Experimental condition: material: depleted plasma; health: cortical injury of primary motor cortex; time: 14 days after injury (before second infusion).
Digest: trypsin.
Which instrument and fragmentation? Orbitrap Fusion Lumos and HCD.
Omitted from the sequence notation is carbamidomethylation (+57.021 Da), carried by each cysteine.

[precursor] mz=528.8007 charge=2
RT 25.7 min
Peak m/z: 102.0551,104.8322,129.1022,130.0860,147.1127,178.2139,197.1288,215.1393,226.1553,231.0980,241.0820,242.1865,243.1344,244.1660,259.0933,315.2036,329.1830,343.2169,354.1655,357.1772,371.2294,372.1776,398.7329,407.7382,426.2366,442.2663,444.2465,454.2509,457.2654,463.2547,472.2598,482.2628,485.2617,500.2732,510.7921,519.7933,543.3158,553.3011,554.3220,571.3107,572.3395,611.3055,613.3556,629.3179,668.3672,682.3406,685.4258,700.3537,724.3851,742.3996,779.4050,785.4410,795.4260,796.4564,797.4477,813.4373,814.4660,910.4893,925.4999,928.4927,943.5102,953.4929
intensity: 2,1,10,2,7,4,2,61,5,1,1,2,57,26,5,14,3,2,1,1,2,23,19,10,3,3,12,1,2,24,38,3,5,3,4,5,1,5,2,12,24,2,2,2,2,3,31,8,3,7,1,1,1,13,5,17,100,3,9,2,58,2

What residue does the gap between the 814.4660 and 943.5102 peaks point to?
The difference is 129.0442, which corresponds to glutamate (E), residue mass 129.0426.

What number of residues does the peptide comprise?
It has 9 residues.

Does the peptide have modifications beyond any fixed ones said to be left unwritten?
No modifications to list.

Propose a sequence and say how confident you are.
IEELKEAPK - very high, 99%

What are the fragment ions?
102.0551: Imm-E, 129.1022: y_1-H2O+, 130.0860: y_1-NH3+, 147.1127: y_1+, 215.1393: a_2+, 226.1553: y_2-H2O+, 231.0980: internal EE-CO, 241.0820: internal EE-H2O, 242.1865: internal LK, 243.1344: b_2+, 244.1660: y_2+, 259.0933: internal EE, 315.2036: y_3+, 329.1830: internal KEA, 343.2169: y_6++, 354.1655: b_3-H2O+, 371.2294: internal ELK, 372.1776: b_3+, 398.7329: y_7-H2O++, 407.7382: y_7++, 426.2366: y_4-H2O+, 442.2663: internal LKEA, 444.2465: y_4+, 457.2654: a_4+, 463.2547: y_8-H2O++, 472.2598: y_8++, 485.2617: b_4+, 500.2732: internal EELK, 519.7933: prec-H2O++, 572.3395: y_5+, 613.3556: b_5+, 685.4258: y_6+, 724.3851: b_6-H2O+, 742.3996: b_6+, 785.4410: a_7+, 795.4260: b_7-H2O+, 796.4564: y_7-H2O+, 797.4477: y_7-NH3+, 813.4373: b_7+, 814.4660: y_7+, 910.4893: b_8+, 925.4999: y_8-H2O+, 943.5102: y_8+